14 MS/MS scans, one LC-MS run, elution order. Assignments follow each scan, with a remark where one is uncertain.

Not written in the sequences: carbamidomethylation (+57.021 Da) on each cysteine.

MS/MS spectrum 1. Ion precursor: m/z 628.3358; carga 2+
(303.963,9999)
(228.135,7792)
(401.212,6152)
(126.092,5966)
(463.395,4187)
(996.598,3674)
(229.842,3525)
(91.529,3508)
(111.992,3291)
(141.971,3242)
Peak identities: 126.092 -> immonium K(ac)-NH3, 228.135 -> b2, 401.212 -> y3
Rank 1: GK[Acetyl]LEEQKPER
Posterior probability: 0.55
Alternatives: none
Neutral mass: 1254.657 Da

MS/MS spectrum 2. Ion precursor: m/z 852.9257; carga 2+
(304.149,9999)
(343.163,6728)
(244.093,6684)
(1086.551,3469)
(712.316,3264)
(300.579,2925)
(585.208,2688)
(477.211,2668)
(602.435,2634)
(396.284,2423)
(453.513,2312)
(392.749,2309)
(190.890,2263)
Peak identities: 244.093 -> b2, 343.163 -> b3, 1086.551 -> y9
Rank 1: DQVIYPDGKEDQK[Acetyl]K
Posterior probability: 0.30
Alternatives: DQVIYPDGK[Acetyl]EDQKK (prob. 0.25)
Same sequence; the site is what is uncertain.
Neutral mass: 1703.837 Da

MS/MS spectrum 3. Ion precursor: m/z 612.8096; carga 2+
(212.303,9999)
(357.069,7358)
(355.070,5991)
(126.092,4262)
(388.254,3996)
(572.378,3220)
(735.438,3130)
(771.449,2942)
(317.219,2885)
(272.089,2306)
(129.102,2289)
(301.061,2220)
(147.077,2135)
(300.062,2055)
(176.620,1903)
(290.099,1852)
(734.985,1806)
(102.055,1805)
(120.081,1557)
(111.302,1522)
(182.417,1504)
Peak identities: 102.055 -> immonium E, 126.092 -> immonium K(ac)-NH3, 129.102 -> y1-H2O, 147.077 -> a2, 272.089 -> b3-H2O, 290.099 -> b3, 317.219 -> y2, 388.254 -> y3, 572.378 -> y5, 735.438 -> y6
Rank 1: SSDEAYAIAK[Acetyl]K
Posterior probability: 0.98
Alternatives: none
Molecular formula: C53H85N13O20; Share of listed intensity explained: 42%; Bonds covered: 5 of 10; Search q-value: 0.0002; Protein's organism: Mus musculus; Neutral mass: 1223.605 Da

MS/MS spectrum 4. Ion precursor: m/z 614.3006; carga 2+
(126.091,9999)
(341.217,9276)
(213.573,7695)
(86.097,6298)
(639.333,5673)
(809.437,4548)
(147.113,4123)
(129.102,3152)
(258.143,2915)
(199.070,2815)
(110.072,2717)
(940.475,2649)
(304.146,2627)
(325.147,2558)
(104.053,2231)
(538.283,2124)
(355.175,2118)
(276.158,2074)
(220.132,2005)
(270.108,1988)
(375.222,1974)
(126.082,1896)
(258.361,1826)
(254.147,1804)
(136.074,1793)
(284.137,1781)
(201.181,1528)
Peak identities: 104.053 -> immonium M, 126.091 -> immonium K(ac)-NH3, 129.102 -> y1-H2O, 136.074 -> immonium Y, 147.113 -> y1, 199.070 -> b2-H2O, 258.143 -> y2-H2O, 270.108 -> b3-H2O, 276.158 -> y2, 375.222 -> y3, 538.283 -> y4, 639.333 -> y5, 809.437 -> y6, 940.475 -> y7
Rank 1: ESAMK[Acetyl]TYVEK
Posterior probability: 0.99
Alternatives: none
Molecular formula: C53H86N12O19S; Share of listed intensity explained: 52%; Bonds covered: 7 of 9; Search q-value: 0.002; Protein's organism: Mus musculus; Neutral mass: 1226.587 Da

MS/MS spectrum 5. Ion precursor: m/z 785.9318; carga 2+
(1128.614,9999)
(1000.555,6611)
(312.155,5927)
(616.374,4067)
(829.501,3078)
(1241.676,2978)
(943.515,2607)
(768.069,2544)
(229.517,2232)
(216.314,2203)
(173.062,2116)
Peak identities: 312.155 -> b3-H2O, 616.374 -> y5, 829.501 -> y8, 943.515 -> y9, 1000.555 -> y10, 1128.614 -> y12, 1241.676 -> y13
Rank 1: ISELGAGNGGVVTK[Acetyl]AR
Posterior probability: 0.90
Alternatives: none
Molecular formula: C66H115N21O23; Share of listed intensity explained: 79%; Bonds covered: 6 of 15; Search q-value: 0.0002; Protein's organism: Mus musculus; Neutral mass: 1569.849 Da

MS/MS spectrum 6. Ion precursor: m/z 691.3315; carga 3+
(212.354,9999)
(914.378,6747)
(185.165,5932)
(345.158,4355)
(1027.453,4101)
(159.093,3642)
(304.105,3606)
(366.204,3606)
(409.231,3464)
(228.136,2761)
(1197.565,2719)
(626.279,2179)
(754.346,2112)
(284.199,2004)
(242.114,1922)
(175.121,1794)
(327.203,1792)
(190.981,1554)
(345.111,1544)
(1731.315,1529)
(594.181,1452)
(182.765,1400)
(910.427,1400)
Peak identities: 175.121 -> y1, 185.165 -> a2, 228.136 -> int. LGG, 284.199 -> int. K[Acetyl]I, 327.203 -> b4, 409.231 -> y3, 626.279 -> y5, 754.346 -> y6, 914.378 -> y7, 1027.453 -> y8, 1197.565 -> y9
Rank 1: VLGGSFADQK[Acetyl]ICQGCPHR
Posterior probability: 0.90
Alternatives: none
Molecular formula: C87H138N28O27S2; Share of listed intensity explained: 50%; Bonds covered: 8 of 17; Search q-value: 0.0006; Neutral mass: 2070.973 Da

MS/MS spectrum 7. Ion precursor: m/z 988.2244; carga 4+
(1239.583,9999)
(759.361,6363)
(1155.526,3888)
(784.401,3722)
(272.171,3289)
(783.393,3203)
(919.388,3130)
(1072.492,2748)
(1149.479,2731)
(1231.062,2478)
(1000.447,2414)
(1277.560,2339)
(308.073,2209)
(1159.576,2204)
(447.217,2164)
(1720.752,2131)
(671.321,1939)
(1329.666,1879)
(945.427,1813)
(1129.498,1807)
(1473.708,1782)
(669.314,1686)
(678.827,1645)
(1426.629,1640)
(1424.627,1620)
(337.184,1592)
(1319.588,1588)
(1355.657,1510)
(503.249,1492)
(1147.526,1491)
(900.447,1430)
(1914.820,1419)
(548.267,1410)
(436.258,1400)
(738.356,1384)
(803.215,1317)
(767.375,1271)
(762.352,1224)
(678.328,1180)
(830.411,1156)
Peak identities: 337.184 -> int. PAPA, 436.258 -> int. PAPAV, 447.217 -> y4, 503.249 -> b5, 548.267 -> y5, 678.328 -> b15-H2O++, 678.827 -> b15-NH3++, 738.356 -> y19+++, 759.361 -> y7, 767.375 -> y13++, 900.447 -> b10, 919.388 -> y8, 1072.492 -> b12, 1149.479 -> y10, 1155.526 -> y20++, 1231.062 -> y22-NH3++, 1239.583 -> y22++, 1319.588 -> y11, 1355.657 -> b15-H2O, 1914.820 -> y16
Rank 1: TKGDTPASAAGDTLSVPAPAVQHEDTIK[Acetyl]TECPNTNEGK
Posterior probability: 0.90
Alternatives: none
Molecular formula: C164H265N47O64S; Share of listed intensity explained: 55%; Bonds covered: 14 of 37; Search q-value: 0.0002; Neutral mass: 3948.868 Da

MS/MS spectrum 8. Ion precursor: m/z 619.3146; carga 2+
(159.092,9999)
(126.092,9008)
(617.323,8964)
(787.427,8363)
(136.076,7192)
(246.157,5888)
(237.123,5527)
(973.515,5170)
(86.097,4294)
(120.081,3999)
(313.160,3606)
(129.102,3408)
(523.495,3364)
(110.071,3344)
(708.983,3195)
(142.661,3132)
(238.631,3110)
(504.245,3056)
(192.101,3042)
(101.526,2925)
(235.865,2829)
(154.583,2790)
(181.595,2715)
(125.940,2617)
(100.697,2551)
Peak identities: 86.097 -> immonium L/I, 126.092 -> immonium K(ac)-NH3, 136.076 -> immonium Y, 159.092 -> immonium W, 237.123 -> a2, 246.157 -> y2, 504.245 -> y4, 617.323 -> y5, 787.427 -> y6, 973.515 -> y7
Rank 1: YTWK[Acetyl]LEEAR
Posterior probability: 0.99
Alternatives: none
Molecular formula: C57H84N14O17; Share of listed intensity explained: 59%; Bonds covered: 5 of 8; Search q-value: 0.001; Protein's organism: Mus musculus; Neutral mass: 1236.615 Da

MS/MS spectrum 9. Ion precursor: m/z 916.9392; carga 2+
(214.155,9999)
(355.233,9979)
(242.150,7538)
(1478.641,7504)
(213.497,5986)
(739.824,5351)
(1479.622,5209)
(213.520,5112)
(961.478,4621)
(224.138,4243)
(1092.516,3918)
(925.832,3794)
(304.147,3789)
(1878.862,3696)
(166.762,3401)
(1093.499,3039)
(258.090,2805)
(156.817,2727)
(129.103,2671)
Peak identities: 129.103 -> y1-H2O, 214.155 -> a2, 224.138 -> b2-H2O, 242.150 -> b2, 258.090 -> int. PC, 355.233 -> b3, 739.824 -> y12++, 961.478 -> y8, 1092.516 -> y9, 1478.641 -> y12
Rank 1: QLLPCEMACNEK[Acetyl]LGK
Posterior probability: 0.85
Alternatives: none
Molecular formula: C76H129N21O25S3; Share of listed intensity explained: 61%; Bonds covered: 4 of 14; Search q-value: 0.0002; Protein's organism: Mus musculus; Neutral mass: 1831.864 Da

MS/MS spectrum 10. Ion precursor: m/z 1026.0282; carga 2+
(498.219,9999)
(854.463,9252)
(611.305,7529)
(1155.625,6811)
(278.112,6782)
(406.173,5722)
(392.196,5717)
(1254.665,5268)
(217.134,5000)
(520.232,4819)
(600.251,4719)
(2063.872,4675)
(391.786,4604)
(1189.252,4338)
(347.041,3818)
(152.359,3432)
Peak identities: 278.112 -> b2, 392.196 -> int. PFF, 406.173 -> b3, 854.463 -> y7, 1155.625 -> y10
Rank 1: YNQPFFVTSLPDDKIPK[Acetyl]
Posterior probability: 0.50
Alternatives: YNQPFFVTSLPDDK[Acetyl]IPK (prob. 0.35)
Same sequence; the site is what is uncertain.
Protein's organism: Mus musculus; Neutral mass: 2050.042 Da

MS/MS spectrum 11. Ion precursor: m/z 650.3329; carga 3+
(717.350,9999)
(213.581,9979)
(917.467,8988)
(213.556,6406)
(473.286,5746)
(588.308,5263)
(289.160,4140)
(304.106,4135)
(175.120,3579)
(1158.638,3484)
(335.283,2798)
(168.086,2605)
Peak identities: 175.120 -> y1, 289.160 -> y2, 473.286 -> y4, 588.308 -> y5, 717.350 -> y6, 917.467 -> y8
Rank 1: STSETTALAK[Acetyl]SLEDALNR
Posterior probability: 0.80
Alternatives: [Acetyl]-STSETTALAKSLEDALNR (prob. 0.10)
Same sequence; the site is what is uncertain.
Neutral mass: 1947.977 Da

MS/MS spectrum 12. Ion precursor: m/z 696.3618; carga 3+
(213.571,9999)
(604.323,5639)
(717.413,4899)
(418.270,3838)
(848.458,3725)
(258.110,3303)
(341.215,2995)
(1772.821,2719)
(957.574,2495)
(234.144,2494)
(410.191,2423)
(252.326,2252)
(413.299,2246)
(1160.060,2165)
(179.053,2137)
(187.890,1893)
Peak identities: 234.144 -> y2, 258.110 -> int. AEG, 341.215 -> b3, 418.270 -> y4, 604.323 -> y6, 717.413 -> y7, 848.458 -> y8
Rank 1: IVQAEGEAEAAK[Acetyl]MLGEALSK
Posterior probability: 0.90
Alternatives: none
Molecular formula: C89H151N23O32S; Share of listed intensity explained: 49%; Bonds covered: 6 of 19; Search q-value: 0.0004; Protein's organism: Mus musculus; Neutral mass: 2086.064 Da

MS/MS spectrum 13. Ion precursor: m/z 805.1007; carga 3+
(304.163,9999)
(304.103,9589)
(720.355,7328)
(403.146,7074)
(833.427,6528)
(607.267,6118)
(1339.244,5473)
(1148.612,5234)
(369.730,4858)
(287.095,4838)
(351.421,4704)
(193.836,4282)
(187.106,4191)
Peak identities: 187.106 -> int. VS, 304.163 -> y2, 403.146 -> b4, 607.267 -> y5, 720.355 -> y6, 833.427 -> y7, 1148.612 -> b11-H2O
Rank 1: SDEAVK[Acetyl]PLGVKVSDLLLSTDER
Posterior probability: 0.35
Alternatives: SDEAVKPLGVK[Acetyl]VSDLLLSTDER (prob. 0.25)
Same sequence; the site is what is uncertain.
Neutral mass: 2412.280 Da

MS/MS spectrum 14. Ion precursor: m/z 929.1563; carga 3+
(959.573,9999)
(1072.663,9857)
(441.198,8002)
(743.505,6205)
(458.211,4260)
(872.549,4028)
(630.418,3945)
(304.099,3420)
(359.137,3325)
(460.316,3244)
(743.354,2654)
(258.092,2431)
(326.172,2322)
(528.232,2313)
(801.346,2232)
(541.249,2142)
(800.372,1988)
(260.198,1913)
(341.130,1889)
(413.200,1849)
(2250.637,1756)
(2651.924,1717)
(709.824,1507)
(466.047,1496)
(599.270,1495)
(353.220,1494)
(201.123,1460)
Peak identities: 201.123 -> int. TV, 258.092 -> int. PC, 260.198 -> y2, 326.172 -> int. EVP, 341.130 -> int. PCT-H2O, 359.137 -> int. PCT, 441.198 -> int. PLDD, 458.211 -> int. VPCT, 460.316 -> y4, 630.418 -> y5, 743.505 -> y6, 872.549 -> y7, 959.573 -> y8, 1072.663 -> y9
Rank 1: GEVPCTVTTASPLDDAVLSELK[Acetyl]TVLK
Posterior probability: 0.90
Alternatives: none
Molecular formula: C121H205N29O43S; Share of listed intensity explained: 71%; Bonds covered: 7 of 25; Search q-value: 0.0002; Protein's organism: Mus musculus; Neutral mass: 2784.447 Da

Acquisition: Sample: Mus musculus. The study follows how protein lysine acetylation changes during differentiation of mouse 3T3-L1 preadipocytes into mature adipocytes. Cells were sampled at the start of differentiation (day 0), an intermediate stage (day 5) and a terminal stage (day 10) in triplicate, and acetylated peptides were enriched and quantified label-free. Conditions of this sample: strain: 3T3-L1; material: differentiating adipocyte cells; extract: acetyl-lysine peptide immunoaffinity enrichment. Cleaved with trypsin. Data were collected on Q Exactive HF.